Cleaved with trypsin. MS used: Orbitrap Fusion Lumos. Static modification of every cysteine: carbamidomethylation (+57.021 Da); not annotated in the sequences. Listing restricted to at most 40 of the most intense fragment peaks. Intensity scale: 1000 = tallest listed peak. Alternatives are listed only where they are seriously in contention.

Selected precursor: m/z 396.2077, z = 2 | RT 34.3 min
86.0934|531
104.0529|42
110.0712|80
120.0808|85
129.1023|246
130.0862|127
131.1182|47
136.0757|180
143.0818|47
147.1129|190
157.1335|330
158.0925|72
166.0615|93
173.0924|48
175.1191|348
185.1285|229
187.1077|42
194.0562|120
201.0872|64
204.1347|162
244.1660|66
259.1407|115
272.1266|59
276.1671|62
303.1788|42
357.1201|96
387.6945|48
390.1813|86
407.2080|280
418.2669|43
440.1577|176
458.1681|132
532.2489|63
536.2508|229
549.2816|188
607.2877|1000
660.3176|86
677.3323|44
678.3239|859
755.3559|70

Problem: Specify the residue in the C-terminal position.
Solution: Arginine, R.

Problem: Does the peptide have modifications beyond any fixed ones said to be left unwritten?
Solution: No, nothing to report.

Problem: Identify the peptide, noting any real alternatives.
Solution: LAAEMTR
Certainty: high, 99%

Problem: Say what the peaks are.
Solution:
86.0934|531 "unknown"
104.0529|42 "imm(M)"
110.0712|80 "unknown"
120.0808|85 "unknown"
129.1023|246 "unknown"
130.0862|127 "unknown"
131.1182|47 "unknown"
136.0757|180 "unknown"
143.0818|47 "int(AA)"
147.1129|190 "unknown"
157.1335|330 "a2"
158.0925|72 "y1-17"
166.0615|93 "unknown"
173.0924|48 "int(AE-28)"
175.1191|348 "y1"
185.1285|229 "b2"
187.1077|42 "unknown"
194.0562|120 "unknown"
201.0872|64 "int(AE)"
204.1347|162 "unknown"
244.1660|66 "unknown"
259.1407|115 "y2-17"
272.1266|59 "int(AAE)"
276.1671|62 "y2"
303.1788|42 "unknown"
357.1201|96 "unknown"
387.6945|48 "parent-17^2"
390.1813|86 "y3-17"
407.2080|280 "y3"
418.2669|43 "unknown"
440.1577|176 "unknown"
458.1681|132 "unknown"
532.2489|63 "unknown"
536.2508|229 "y4"
549.2816|188 "unknown"
607.2877|1000 "y5"
660.3176|86 "y6-18"
677.3323|44 "unknown"
678.3239|859 "y6"
755.3559|70 "unknown"

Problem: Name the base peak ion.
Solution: For m/z 607.2877, the assignment is y5: the last 5 residues (AEMTR), charge 1+.